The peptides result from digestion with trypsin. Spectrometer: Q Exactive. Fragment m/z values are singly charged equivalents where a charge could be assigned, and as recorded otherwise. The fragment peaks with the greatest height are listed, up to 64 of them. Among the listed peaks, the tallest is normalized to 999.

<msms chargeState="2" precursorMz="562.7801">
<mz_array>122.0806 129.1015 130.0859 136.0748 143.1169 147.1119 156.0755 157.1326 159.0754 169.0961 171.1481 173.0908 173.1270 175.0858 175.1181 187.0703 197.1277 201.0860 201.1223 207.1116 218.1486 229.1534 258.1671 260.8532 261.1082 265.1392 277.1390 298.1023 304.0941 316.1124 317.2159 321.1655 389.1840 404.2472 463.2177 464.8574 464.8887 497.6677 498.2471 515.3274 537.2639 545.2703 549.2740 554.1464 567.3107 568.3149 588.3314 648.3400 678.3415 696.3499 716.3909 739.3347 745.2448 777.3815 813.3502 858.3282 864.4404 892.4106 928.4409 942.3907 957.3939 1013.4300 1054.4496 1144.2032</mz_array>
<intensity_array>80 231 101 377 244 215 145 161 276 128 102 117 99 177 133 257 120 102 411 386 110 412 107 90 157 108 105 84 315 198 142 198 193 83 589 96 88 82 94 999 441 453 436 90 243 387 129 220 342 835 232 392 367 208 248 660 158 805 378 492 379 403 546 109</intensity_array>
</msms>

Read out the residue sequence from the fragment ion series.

The precursor at m/z 562.7801 with charge 2+ has a neutral mass of 1123.546 Da.

The y ions, taken from the C-terminus, build up from water plus a proton (19.018):
y1 147.1119: +128.0941 = K
y2 218.1486: +71.0367 = A
y3 317.2159: +99.0673 = V
y4 404.2472: +87.0313 = S
y5 567.3107: +163.0635 = Y
y6 696.3499: +129.0392 = E
Gap between the last y ion and the whole peptide (MH+): 428.20 = an open gap

With a proton (1.007) as the starting point, the b ladder from the N-terminus reads:
b2 201.0860: +200.0787 = possibly A + E, or C + P
b3 316.1124: +115.0264 = D

The complement of y 696.3499 lies 113.10 from b 316.1124: L/I

From these steps alone: [gap 200.0787]DLEYSVAK. I and L are not distinguished.

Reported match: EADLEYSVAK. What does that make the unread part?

- EA: calculated 200.080, observed 200.0787
The whole peptide comes to 1123.540 Da, against 1123.546 measured.

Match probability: 0.90
Annotation: y1+ 147.1119 | y2+ 218.1486 | y3+ 317.2159 | y4+ 404.2472 | y5+ 567.3107 | y6+ 696.3499 | b2+ 201.0860 | b3+ 316.1124 | y1-H2O+ 129.1015 | y1-NH3+ 130.0859 | y2-NH3+ 201.1223 | y6-H2O+ 678.3415 | b3-H2O+ 298.1023 | a2+ 173.0908 | imm(Y) 136.0748